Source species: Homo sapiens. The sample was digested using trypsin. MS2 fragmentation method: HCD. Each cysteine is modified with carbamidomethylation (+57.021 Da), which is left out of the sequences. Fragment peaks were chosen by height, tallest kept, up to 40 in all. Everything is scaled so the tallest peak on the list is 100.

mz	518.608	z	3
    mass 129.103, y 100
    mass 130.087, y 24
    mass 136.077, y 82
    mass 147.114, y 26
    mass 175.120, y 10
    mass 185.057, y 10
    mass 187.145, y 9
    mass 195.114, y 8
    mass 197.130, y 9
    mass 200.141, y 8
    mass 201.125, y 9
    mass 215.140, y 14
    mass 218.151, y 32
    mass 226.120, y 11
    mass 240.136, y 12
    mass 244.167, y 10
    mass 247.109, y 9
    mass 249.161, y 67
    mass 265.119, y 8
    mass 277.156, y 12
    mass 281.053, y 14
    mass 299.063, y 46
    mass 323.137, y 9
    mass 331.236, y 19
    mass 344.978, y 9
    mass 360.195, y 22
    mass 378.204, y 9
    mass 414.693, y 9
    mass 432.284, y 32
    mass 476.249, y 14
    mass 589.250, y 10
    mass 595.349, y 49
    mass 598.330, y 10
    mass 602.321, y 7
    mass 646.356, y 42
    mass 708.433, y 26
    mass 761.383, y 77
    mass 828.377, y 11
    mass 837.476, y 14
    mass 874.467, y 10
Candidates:
- N[Deamidated]DKTEKEIYTLAK [99%]
Share of listed intensity explained: 54%
Protein match: tRNA:m(4)X modification enzyme TRM13 homolog (TRMT13, Q9NUP7)
Protein's organism: Homo sapiens
Order not shown by the fragments: N1-K3, T4-E5
What each peak is:
    mass 129.103, y 100, assignment y1-H2O
    mass 130.087, y 24, assignment y1-NH3
    mass 136.077, y 82, assignment Y immonium
    mass 147.114, y 26, assignment y1
    mass 175.120, y 10, assignment unassigned
    mass 185.057, y 10, assignment unassigned
    mass 187.145, y 9, assignment unassigned
    mass 195.114, y 8, assignment unassigned
    mass 197.130, y 9, assignment unassigned
    mass 200.141, y 8, assignment y2-H2O
    mass 201.125, y 9, assignment y2-NH3
    mass 215.140, y 14, assignment unassigned
    mass 218.151, y 32, assignment y2
    mass 226.120, y 11, assignment unassigned
    mass 240.136, y 12, assignment unassigned
    mass 244.167, y 10, assignment unassigned
    mass 247.109, y 9, assignment unassigned
    mass 249.161, y 67, assignment unassigned
    mass 265.119, y 8, assignment unassigned
    mass 277.156, y 12, assignment unassigned
    mass 281.053, y 14, assignment unassigned
    mass 299.063, y 46, assignment unassigned
    mass 323.137, y 9, assignment unassigned
    mass 331.236, y 19, assignment y3
    mass 344.978, y 9, assignment unassigned
    mass 360.195, y 22, assignment int. IYT-H2O
    mass 378.204, y 9, assignment int. IYT
    mass 414.693, y 9, assignment b7-H2O++
    mass 432.284, y 32, assignment y4
    mass 476.249, y 14, assignment unassigned
    mass 589.250, y 10, assignment b5
    mass 595.349, y 49, assignment y5
    mass 598.330, y 10, assignment y10++
    mass 602.321, y 7, assignment unassigned
    mass 646.356, y 42, assignment unassigned
    mass 708.433, y 26, assignment y6
    mass 761.383, y 77, assignment unassigned
    mass 828.377, y 11, assignment b7-H2O
    mass 837.476, y 14, assignment y7
    mass 874.467, y 10, assignment unassigned